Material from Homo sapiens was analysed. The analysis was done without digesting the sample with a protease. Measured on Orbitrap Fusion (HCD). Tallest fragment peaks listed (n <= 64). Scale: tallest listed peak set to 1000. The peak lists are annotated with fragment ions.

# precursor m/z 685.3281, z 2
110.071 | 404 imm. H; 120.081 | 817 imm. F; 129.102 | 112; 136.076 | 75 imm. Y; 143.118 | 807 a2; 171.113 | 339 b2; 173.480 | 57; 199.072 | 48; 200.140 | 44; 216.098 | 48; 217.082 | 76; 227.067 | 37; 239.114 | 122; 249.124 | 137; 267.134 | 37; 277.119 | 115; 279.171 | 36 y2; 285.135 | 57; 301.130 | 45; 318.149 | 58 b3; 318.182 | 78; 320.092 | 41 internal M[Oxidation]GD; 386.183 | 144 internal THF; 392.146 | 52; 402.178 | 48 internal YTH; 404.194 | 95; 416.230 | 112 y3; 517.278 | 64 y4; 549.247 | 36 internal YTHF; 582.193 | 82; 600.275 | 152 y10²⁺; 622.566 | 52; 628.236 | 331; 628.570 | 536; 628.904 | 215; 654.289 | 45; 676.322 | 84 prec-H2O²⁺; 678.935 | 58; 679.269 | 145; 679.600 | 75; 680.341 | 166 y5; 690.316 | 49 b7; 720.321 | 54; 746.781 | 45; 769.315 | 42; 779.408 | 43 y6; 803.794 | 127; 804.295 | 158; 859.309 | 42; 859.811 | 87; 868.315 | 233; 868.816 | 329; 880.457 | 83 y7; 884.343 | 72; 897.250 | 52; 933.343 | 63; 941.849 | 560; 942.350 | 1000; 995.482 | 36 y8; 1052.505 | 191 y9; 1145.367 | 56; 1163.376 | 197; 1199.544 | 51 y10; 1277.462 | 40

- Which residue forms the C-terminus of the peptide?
  Leucine or isoleucine, symbol L/I.

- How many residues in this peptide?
  Number of residues: 12.

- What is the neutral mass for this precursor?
  1368.642 Da, i.e. (m/z − 1.00728) × 2.

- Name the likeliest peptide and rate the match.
  GLM[Oxidation]GDTVYTHFL - 0.99

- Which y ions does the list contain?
  y2, y3, y4, y5, y6, y7, y8, y9 and y10.

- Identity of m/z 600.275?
  Identity of m/z 600.275: y10²⁺ - the last 10 residues (MGDTVYTHFL), charge 2+.

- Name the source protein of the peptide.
  Kidney mitochondrial carrier protein 1 (SLC25A30, Q5SVS4), residues 194 to 205.

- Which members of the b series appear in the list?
  b2, b3 and b7.